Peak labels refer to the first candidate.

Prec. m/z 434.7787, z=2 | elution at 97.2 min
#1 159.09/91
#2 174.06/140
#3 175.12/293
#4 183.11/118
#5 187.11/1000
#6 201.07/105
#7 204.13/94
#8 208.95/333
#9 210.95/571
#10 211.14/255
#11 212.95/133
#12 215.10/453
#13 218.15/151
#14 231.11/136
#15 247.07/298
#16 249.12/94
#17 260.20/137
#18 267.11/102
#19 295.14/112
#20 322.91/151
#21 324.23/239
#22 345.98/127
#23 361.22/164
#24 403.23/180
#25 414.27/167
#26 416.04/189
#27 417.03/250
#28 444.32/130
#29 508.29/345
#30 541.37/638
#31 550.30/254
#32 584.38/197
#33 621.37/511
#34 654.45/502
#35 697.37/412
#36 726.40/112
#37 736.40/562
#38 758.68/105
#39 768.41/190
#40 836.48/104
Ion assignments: 187.11 (a2) | 215.10 (b2) | 218.15 (y2) | 324.23 (int. LPL) | 444.32 (y4) | 541.37 (y5) | 654.45 (y6)
Sequences that fit:
- DVLPLIAK (confidence 98%)
PTMs: none
Precursor mass error: -0.1 ppm
Taxon: Aquifex aeolicus
Stretches of unproven order: D1-V2, A7-K8
Apparently also in the isolation window: VAFFLDR, charge 2, m/z 434.24; its peaks: 175.12 (y1) | 403.23 (y3) | 550.30 (y4) | 697.37 (y5) | 768.41 (y6)

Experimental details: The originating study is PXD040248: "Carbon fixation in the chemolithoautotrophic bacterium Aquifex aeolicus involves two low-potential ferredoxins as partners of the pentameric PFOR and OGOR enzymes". Sampled organism(s): Aquifex aeolicus. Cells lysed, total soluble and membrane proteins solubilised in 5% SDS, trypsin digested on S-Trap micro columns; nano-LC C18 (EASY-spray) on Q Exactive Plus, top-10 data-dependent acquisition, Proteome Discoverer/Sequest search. Recorded for this sample: strain: VF5; material: cells; medium: SME mineral medium with H2/CO2 and thiosulfate; time: late exponential phase; extract: soluble fraction. Protein digestion was performed with trypsin. Frag. method: HCD.